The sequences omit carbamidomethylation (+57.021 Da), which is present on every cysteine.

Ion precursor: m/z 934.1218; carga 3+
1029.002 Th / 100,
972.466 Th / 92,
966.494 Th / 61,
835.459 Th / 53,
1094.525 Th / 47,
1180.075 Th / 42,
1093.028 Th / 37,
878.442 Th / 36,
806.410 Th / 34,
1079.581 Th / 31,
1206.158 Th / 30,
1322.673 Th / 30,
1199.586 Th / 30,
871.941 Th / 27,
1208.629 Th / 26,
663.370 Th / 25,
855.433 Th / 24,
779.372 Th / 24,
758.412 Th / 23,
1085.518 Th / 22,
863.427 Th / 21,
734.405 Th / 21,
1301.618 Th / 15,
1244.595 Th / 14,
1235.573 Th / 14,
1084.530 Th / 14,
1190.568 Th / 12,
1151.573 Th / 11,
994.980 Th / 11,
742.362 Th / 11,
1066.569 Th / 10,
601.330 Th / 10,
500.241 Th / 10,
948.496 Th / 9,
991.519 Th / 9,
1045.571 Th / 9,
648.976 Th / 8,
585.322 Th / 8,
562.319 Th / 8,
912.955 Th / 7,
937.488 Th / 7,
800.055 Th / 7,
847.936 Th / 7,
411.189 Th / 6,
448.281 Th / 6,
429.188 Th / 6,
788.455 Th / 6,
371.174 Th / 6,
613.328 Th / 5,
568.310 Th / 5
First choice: ALEEGIEAYDKMQNELMTATNSLTK, 99%
Modifications: none; Formula: C118H194N30O44S2; Monoisotopic mass: 2799.3307 Da; Mass error: +4.6 ppm; Bonds covered: 14 of 24; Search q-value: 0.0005; Residues the ladder does not order: A1-G5, A8-Y9, K11-Q13, S22-K25
Peaks accounted for: [(966.494, "y9"), (835.459, "y8"), (1094.525, "y19++"), (1079.581, "y10"), (1322.673, "y12"), (1208.629, "y11"), (663.370, "y6"), (855.433, "y15++"), (1085.518, "y19-H2O++"), (734.405, "y7"), (1235.573, "y22-NH3++"), (742.362, "b7"), (500.241, "b5"), (948.496, "y9-H2O"), (562.319, "y5"), (912.955, "y16++"), (448.281, "y4"), (613.328, "b6")]

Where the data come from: Taxonomy: Arabidopsis thaliana. The sample: strain: Col-0; time: 2.5 weeks growth; medium: soil, 16 hour photoperiod. The protease here was trypsin. MS used: Q Exactive.